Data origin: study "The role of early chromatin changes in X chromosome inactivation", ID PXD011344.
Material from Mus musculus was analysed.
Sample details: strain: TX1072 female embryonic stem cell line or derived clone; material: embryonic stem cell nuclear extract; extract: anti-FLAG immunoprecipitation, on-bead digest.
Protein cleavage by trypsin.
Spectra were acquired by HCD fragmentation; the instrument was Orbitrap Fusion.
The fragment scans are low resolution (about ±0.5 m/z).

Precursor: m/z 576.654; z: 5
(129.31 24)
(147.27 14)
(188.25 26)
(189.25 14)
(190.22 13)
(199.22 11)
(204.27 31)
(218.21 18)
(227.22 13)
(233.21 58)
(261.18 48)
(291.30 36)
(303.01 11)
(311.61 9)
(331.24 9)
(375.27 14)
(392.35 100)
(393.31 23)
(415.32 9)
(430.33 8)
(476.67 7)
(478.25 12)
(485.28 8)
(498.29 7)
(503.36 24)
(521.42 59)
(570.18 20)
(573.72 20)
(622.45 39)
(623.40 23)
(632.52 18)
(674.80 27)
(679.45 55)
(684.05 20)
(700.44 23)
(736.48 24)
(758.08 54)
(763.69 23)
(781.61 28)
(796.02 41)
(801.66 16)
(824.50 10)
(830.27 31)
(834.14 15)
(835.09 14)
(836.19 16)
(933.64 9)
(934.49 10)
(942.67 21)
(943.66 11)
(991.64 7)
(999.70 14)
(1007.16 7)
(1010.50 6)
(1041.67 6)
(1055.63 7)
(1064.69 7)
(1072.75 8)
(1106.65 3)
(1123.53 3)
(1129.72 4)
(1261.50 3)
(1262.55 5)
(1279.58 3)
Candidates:
1) MENCLGDSRHEAEKPETSENTETSGK 99%
Chemical formula: C113H183N35O49S2
Monoisotopic mass: 2878.2345 Da
Bond coverage: 11 of 25
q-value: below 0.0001
Protein: LIM domain and actin-binding protein 1 (Lima1, Q9ERG0)
Protein positions: 161-186
Residues the ladder does not order: M1-E2, L5-K14, P15-E19
Ions assigned:
(129.31 24) [y1-H2O]
(147.27 14) [y1]
(188.25 26) [unassigned]
(189.25 14) [unassigned]
(190.22 13) [unassigned]
(199.22 11) [unassigned]
(204.27 31) [y2]
(218.21 18) [unassigned]
(227.22 13) [unassigned]
(233.21 58) [a2]
(261.18 48) [b2]
(291.30 36) [y3]
(303.01 11) [unassigned]
(311.61 9) [unassigned]
(331.24 9) [unassigned]
(375.27 14) [b3]
(392.35 100) [y4]
(393.31 23) [y4 isotope]
(415.32 9) [unassigned]
(430.33 8) [unassigned]
(476.67 7) [unassigned]
(478.25 12) [b4]
(485.28 8) [unassigned]
(498.29 7) [unassigned]
(503.36 24) [y5-H2O]
(521.42 59) [y5]
(570.18 20) [unassigned]
(573.72 20) [unassigned]
(622.45 39) [y6]
(623.40 23) [unassigned]
(632.52 18) [unassigned]
(674.80 27) [unassigned]
(679.45 55) [unassigned]
(684.05 20) [unassigned]
(700.44 23) [unassigned]
(736.48 24) [y7]
(758.08 54) [unassigned]
(763.69 23) [unassigned]
(781.61 28) [unassigned]
(796.02 41) [unassigned]
(801.66 16) [unassigned]
(824.50 10) [unassigned]
(830.27 31) [b22(3+)]
(834.14 15) [unassigned]
(835.09 14) [unassigned]
(836.19 16) [y23(3+)]
(933.64 9) [unassigned]
(934.49 10) [y9-H2O]
(942.67 21) [unassigned]
(943.66 11) [unassigned]
(991.64 7) [unassigned]
(999.70 14) [unassigned]
(1007.16 7) [unassigned]
(1010.50 6) [unassigned]
(1041.67 6) [unassigned]
(1055.63 7) [unassigned]
(1064.69 7) [unassigned]
(1072.75 8) [b19(2+)]
(1106.65 3) [unassigned]
(1123.53 3) [unassigned]
(1129.72 4) [b20(2+)]
(1261.50 3) [unassigned]
(1262.55 5) [unassigned]
(1279.58 3) [y12]